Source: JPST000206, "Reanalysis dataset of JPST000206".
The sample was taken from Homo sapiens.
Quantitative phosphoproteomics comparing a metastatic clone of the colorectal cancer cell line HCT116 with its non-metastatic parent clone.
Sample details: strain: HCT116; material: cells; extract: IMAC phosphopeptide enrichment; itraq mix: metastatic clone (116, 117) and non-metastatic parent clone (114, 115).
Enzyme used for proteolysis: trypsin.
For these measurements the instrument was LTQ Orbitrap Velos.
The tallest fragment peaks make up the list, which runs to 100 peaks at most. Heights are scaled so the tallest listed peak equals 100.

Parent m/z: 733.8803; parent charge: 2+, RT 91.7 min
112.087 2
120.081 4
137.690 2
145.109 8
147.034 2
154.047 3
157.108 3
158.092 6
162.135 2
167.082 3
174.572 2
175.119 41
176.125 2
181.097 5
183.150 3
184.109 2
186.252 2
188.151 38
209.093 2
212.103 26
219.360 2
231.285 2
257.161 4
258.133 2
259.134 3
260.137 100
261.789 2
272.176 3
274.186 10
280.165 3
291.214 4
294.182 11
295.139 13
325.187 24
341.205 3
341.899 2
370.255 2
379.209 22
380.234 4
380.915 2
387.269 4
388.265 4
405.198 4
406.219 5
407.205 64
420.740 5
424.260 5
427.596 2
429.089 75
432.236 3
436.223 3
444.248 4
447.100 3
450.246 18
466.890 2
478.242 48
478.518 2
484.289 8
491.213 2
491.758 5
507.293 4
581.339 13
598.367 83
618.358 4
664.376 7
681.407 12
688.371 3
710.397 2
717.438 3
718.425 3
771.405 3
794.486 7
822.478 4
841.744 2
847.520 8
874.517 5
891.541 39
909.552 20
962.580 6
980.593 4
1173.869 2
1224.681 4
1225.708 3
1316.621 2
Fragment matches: 112.087 [imm R-NH3] | 120.081 [imm F] | 145.109 [intact tag] | 157.108 [y1-H2O] | 158.092 [y1-NH3] | 175.119 [y1] | 176.125 [y1 iso1] | 184.109 [PN-CO internal] | 212.103 [PN internal] | 257.161 [y2-NH3] | 260.137 [b1] | 274.186 [y2] | 325.187 [PNI internal] | 341.205 [y6-H3PO4²⁺] | 379.209 [a2] | 387.269 [y3] | 407.205 [b2] | 424.260 [PNIV internal] | 450.246 [a3] | 478.242 [b3] | 484.289 [y4-NH3] | 581.339 [y5-NH3] | 598.367 [y5] | 681.407 [y6-H3PO4] | 794.486 [y7-H3PO4] | 891.541 [y8-H3PO4] | 962.580 [y9-H3PO4]
Proposed sequence: (itraq4)-DFAPLT(ph)PNIVR - confident, 99%
Chemical formula: C61[13C]3H104N16[15N]O20P
Theoretical neutral mass: 1465.7452 Da
Explained intensity: 64%
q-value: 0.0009
Source protein: Protein VAC14 homolog (VAC14, Q08AM6)
Location: 6-16
Neutral mass: 1465.746 Da